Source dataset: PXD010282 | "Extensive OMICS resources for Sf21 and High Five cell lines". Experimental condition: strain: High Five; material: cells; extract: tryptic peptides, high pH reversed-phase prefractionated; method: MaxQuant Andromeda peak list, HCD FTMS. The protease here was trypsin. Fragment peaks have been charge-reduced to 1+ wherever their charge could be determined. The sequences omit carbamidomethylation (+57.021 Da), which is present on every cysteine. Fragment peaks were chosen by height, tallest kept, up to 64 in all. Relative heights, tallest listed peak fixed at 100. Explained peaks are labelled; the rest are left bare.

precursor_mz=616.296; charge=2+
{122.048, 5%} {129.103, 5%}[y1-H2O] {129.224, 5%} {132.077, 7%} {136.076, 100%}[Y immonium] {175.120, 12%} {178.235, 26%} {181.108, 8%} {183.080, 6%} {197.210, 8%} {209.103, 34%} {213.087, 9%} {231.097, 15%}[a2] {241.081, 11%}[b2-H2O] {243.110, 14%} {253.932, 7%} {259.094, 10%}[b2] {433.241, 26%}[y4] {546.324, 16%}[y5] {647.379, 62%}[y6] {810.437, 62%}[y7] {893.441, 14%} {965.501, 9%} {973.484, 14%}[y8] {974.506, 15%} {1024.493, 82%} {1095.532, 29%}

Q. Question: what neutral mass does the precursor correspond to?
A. Neutral mass = 2 × (m/z − 1.00728) = 1230.577 Da.

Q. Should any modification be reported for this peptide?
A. None.

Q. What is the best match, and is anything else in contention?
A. EEYYTLTGQK
How sure: 99%

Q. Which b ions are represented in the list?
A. b2.

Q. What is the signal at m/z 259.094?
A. The ion at m/z 259.094 is b2, corresponding to the first 2 residues (EE), charge 1+.